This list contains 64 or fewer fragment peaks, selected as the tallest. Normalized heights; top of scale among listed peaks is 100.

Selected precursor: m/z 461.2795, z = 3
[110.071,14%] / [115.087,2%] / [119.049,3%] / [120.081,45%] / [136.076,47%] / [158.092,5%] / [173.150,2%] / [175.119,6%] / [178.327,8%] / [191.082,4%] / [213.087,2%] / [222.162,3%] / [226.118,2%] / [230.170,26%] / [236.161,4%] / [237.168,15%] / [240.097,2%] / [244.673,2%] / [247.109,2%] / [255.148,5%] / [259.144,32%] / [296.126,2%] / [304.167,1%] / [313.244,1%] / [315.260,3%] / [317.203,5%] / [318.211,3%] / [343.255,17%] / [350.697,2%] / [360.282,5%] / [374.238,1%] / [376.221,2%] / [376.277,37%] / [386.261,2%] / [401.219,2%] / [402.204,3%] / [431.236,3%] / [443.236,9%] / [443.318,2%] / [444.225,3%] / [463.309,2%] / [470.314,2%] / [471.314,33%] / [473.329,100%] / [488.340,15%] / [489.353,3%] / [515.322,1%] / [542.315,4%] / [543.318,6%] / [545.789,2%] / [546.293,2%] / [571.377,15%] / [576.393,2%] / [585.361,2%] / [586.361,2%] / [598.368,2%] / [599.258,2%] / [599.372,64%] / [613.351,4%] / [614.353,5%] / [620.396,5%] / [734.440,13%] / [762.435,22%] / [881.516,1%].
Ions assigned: 120.08 (imm F); 136.08 (imm Y); 230.17 (cleaved tag); 237.17 (y2++); 315.26 (a1); 343.26 (b1); 376.28 (y1); 443.32 (a2); 471.31 (b2); 473.33 (y2); 571.38 (a3); 599.37 (b3); 620.40 (y3); 734.44 (a4); 762.44 (b4)
Match: [+229.1629]-LQQYFPK[+229.1629]
Confidence: 0.99
PTMs: a TMT 6/10/11-plex tag on the N-terminus and a TMT 6/10/11-plex tag on K7
Chemical formula: C61[13C]8H106N12[15N]2O15
Calculated mass: 1380.8171 Da
Explained intensity: 69%
Bonds covered: 6 of 6
From protein: Ubiquitin carboxyl-terminal hydrolase 48 (USP48, Q86UV5)
Protein's organism: Homo sapiens
Measured neutral mass: 1380.817 Da
Residues the ladder does not order: none

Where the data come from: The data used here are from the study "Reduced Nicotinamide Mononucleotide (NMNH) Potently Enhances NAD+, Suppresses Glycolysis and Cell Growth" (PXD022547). The sample material stems from Homo sapiens. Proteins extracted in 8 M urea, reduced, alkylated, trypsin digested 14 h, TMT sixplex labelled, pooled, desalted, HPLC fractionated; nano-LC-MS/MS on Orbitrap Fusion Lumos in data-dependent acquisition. The sample: material: cultured cells. Digest: trypsin. The measurements used Orbitrap Fusion Lumos as the mass spectrometer and HCD for fragmentation.